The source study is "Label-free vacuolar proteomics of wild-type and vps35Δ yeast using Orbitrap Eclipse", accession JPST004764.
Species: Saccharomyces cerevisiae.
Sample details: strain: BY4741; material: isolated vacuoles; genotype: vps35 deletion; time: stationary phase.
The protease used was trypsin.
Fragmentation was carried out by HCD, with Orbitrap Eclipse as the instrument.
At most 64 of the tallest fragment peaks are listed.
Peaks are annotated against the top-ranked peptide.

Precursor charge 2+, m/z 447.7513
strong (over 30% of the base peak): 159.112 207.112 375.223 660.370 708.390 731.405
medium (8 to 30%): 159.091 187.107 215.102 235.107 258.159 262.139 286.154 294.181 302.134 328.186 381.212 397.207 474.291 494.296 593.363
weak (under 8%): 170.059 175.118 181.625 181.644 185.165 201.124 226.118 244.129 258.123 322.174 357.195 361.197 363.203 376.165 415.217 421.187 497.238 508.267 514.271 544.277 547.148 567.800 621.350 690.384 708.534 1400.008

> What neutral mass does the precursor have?
The expression (m/z − 1.00728) × 2 evaluates to 893.488 Da.

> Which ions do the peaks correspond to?
294.181 -> y2 +FK, 381.212 -> y3 +S, 494.296 -> y4 +L, 593.363 -> y5 +V, 708.390 -> y6 +D, 187.107 -> b2 +SV, 302.134 -> b3 +D, 363.203 -> y3-H2O, 690.384 -> y6-H2O, 159.112 -> a2, 201.124 -> int(LS), 207.112 -> int(SF-CO), 215.102 -> int(VD), 235.107 -> int(SF), 328.186 -> int(DVL), 415.217 -> int(DVLS)

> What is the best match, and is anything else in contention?
SVDVLSFK, 98%

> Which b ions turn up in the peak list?
b2 and b3.

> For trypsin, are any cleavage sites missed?
Zero missed sites.